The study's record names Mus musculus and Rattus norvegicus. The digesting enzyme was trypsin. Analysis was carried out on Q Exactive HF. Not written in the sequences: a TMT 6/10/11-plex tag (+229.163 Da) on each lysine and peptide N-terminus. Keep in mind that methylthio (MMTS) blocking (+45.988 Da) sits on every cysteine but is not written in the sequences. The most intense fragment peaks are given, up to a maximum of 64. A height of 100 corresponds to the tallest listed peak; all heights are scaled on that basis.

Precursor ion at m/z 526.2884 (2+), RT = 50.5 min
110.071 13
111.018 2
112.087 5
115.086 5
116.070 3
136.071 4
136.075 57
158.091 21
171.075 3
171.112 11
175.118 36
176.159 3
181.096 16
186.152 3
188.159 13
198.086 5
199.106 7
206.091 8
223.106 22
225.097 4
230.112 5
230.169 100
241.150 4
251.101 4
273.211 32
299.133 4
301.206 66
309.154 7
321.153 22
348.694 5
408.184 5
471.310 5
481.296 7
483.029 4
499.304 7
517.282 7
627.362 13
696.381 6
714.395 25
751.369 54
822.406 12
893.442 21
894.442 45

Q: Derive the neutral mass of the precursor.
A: The calculation (m/z − 1.00728) × 2 returns 1050.562 Da.

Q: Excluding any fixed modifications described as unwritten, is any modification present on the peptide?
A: None to report.

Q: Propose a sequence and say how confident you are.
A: APTQSYR
Confidence: 95%

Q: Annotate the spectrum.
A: {"112.087": "immonium R-NH3", "136.075": "immonium Y", "158.091": "y1-NH3", "171.112": "internal PT-CO", "175.118": "y1", "181.096": "internal PT-H2O", "199.106": "internal PT", "223.106": "internal SY-CO", "230.112": "internal TQ", "230.169": "whole tag", "251.101": "internal SY", "273.211": "a1", "301.206": "b1", "321.153": "y2-NH3", "408.184": "y3-NH3", "471.310": "a3", "481.296": "b3-H2O", "499.304": "b3", "517.282": "precursor-H2O^2+", "627.362": "b4", "696.381": "b5-H2O", "714.395": "b5", "751.369": "y6"}

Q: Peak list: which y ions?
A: y1 and y6.

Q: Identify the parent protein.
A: Protein FAM162A (Fam162a, Q4QQV3, Rattus norvegicus), residues 50 to 56 (other genes whose proteins hold it: 2).

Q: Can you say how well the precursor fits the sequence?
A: The expected m/z is 526.2903, making the error -3.7 ppm.

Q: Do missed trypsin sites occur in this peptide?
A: The peptide contains none.